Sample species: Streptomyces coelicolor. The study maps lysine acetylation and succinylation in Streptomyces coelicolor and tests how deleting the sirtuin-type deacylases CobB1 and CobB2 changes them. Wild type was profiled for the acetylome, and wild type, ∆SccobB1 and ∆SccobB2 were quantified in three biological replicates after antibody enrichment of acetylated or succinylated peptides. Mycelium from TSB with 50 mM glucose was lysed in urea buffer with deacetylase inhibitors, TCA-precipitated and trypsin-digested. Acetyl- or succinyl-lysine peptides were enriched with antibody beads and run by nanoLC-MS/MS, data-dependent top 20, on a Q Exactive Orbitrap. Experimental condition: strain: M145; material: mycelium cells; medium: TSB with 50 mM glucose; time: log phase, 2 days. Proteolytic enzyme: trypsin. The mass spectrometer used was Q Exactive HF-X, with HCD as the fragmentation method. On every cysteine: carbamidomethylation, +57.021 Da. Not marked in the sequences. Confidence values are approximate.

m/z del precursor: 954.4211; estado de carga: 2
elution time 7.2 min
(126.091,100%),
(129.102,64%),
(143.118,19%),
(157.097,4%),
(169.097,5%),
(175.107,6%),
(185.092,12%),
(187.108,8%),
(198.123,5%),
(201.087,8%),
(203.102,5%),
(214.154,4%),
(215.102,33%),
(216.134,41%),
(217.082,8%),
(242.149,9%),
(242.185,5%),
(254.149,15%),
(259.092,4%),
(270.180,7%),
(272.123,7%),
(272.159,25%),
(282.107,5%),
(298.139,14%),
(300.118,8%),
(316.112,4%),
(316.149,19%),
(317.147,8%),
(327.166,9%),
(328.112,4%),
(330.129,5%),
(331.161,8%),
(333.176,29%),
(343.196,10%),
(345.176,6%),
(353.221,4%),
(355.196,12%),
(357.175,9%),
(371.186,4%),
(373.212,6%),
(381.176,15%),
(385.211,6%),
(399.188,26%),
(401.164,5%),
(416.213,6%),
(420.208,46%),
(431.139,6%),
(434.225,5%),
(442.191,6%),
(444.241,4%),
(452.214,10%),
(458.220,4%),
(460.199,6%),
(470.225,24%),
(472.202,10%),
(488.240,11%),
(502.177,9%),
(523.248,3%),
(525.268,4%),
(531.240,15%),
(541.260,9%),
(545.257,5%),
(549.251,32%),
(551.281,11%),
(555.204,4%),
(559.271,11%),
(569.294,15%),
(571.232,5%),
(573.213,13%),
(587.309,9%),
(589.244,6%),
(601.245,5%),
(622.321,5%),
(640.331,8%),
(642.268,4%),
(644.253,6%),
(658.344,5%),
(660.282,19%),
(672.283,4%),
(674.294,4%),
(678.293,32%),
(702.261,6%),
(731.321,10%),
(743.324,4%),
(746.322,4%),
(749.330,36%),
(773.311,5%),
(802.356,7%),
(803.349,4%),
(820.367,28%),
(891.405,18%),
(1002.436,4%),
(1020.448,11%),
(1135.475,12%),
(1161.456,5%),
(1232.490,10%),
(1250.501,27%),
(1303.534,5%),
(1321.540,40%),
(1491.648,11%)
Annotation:
126.091	imm K(ac)-NH3
143.118	imm K(ac)
175.107	int(TT-CO)
185.092	int(TT-H2O)
187.108	a2
198.123	int(SK-H2O)
201.087	int(EA)
203.102	int(TT)
214.154	int(K(ac)A-CO)
215.102	b2
216.134	int(SK)
217.082	int(DT)
242.149	int(K(ac)A)
254.149	int(TK(ac)-H2O)
259.092	int(EE)
272.123	int(EAA)
272.159	int(TK(ac))
298.139	b3-H2O
316.112	int(DEA)
316.149	b3
327.166	int(ESK-H2O)
330.129	int(AEE)
331.161	int(SKD)
333.176	y3
343.196	int(TK(ac)A)
345.176	int(ESK)
357.175	int(K(ac)AD)
399.188	b4-H2O
401.164	int(AAEE)
420.208	y4
431.139	int(ADDE)
444.241	int(TTK(ac)A)
472.202	int(K(ac)ADD)
531.240	y5-H2O
549.251	y5
569.294	b5-H2O
587.309	b5
640.331	b6-H2O
658.344	b6
660.282	y6-H2O
678.293	y6
731.321	y7-H2O
746.322	y14++
749.330	y7
802.356	y8-H2O
803.349	y8-NH3
820.367	y8
891.405	y9
1002.436	y10-H2O
1020.448	y10
1135.475	y11
1232.490	y12-H2O
1250.501	y12
1303.534	y13-H2O
1321.540	y13
1491.648	y14
Ranking:
- VDTTK(ac)ADDEAAAEESKDA 99%
Mods: acetylation on K5
Calculated monoisotopic mass: 1906.8280 Da
Error: -0.2 ppm
Taxon: Streptomyces coelicolor
Neutral mass: 1906.828 Da
Residues whose order the peaks leave open: V1-D2, K16-A18